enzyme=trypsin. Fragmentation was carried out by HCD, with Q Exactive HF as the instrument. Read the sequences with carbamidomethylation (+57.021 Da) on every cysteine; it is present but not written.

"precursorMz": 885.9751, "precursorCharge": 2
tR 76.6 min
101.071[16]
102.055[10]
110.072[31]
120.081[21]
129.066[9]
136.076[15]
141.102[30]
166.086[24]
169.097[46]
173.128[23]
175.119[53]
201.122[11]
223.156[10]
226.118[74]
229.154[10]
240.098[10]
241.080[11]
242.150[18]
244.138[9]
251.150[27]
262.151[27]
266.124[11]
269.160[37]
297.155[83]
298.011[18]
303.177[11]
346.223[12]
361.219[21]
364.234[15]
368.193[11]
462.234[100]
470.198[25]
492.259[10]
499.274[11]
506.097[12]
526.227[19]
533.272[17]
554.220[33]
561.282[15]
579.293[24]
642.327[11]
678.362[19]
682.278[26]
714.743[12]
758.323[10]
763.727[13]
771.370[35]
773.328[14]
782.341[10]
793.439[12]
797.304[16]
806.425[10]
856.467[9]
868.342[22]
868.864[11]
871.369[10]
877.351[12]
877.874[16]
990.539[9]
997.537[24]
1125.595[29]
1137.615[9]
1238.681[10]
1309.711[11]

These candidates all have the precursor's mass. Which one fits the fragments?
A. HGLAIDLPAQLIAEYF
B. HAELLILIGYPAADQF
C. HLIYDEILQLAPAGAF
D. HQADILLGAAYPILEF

Answer: C

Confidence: 0.99
Peak assignments:
166.086,y1
462.234,y5
533.272,y6
251.150,b2
364.234,b3
642.327,b5
771.370,b6
997.537,b8
499.274,b8^2
1125.595,b9
1238.681,b10
1309.711,b11
346.223,b3-H2O
223.156,a2
226.118,internal PAG
297.155,internal APAG
101.071,imm Q
102.055,imm E
110.072,imm H
120.081,imm F
136.076,imm Y